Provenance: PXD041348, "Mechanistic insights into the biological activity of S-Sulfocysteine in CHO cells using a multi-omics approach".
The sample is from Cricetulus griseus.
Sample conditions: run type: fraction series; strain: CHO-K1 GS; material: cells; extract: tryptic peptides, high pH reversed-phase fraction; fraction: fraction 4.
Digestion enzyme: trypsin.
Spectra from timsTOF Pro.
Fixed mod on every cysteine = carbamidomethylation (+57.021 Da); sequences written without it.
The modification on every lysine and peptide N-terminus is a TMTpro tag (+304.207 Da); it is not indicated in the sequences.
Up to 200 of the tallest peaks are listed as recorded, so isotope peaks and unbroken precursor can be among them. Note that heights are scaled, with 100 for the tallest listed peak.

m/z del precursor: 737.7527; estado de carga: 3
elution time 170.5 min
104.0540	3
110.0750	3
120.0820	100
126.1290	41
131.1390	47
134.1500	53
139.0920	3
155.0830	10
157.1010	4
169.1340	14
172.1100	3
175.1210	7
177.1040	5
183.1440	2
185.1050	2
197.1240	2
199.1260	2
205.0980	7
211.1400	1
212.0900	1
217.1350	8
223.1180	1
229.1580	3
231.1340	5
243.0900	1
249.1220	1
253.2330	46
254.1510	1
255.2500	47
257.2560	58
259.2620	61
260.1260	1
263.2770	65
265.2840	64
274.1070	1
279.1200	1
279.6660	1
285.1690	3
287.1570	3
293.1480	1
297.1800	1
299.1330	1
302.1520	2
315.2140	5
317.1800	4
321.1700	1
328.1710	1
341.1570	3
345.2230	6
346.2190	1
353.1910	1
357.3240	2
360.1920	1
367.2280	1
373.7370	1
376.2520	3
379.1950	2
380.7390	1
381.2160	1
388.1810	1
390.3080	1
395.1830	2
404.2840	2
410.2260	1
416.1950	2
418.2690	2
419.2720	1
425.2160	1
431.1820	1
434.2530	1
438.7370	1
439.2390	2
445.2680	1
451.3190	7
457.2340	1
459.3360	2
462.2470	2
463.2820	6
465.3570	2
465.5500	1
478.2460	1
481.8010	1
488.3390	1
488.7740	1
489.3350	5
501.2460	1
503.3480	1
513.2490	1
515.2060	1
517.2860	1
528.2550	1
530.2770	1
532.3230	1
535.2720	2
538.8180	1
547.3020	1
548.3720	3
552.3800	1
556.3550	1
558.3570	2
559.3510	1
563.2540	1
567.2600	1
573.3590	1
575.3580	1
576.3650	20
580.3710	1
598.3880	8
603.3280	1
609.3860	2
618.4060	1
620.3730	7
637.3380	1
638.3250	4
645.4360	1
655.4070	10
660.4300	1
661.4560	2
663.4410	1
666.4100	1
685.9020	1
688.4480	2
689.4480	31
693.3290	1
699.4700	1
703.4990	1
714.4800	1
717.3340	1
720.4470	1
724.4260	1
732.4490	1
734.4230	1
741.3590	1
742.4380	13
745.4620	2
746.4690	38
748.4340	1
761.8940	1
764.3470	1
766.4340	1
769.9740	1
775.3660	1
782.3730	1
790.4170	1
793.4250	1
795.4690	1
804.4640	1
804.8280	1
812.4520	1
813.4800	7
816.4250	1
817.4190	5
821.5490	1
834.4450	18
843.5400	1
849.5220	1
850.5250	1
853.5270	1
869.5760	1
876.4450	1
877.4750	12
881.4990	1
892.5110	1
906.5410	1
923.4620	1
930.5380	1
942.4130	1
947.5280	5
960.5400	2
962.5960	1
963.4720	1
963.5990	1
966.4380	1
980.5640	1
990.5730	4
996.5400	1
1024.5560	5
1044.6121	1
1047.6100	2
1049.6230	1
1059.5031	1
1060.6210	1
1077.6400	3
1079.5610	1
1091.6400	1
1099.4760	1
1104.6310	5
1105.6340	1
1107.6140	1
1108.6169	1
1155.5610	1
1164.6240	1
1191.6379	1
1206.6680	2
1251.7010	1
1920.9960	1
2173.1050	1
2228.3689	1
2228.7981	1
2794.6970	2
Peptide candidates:
1. ASLIGPFGGFFASGFK	very high
Mods: only the fixed ones
Formula: C95[13C]14H161N19[15N]4O25
Explained intensity: 39%
Peptide ends: one end was not made by the enzyme
Order not fixed by the main ion series: P6-G8
Annotation: imm F at 120.0820, reporter at 126.1290, reporter at 131.1390, reporter at 134.1500, b1 at 376.2520, b2-H2O at 445.2680, y1 at 451.3190, b2 at 463.2820, a3 at 548.3720, b3-H2O at 558.3570, b3 at 576.3650, y2-H2O at 580.3710, y2 at 598.3880, y3 at 655.4070, a4 at 661.4560, b4 at 689.4480, y4-H2O at 724.4260, y4 at 742.4380, b5 at 746.4690, y12²⁺ at 761.8940, y5-H2O at 795.4690, y5 at 813.4800, y6 at 960.5400, b8 at 1047.6100, b9 at 1104.6310, b9 13C at 1105.6340, y7 at 1107.6140, y7 13C at 1108.6169, y8 at 1164.6240, b10 at 1251.7010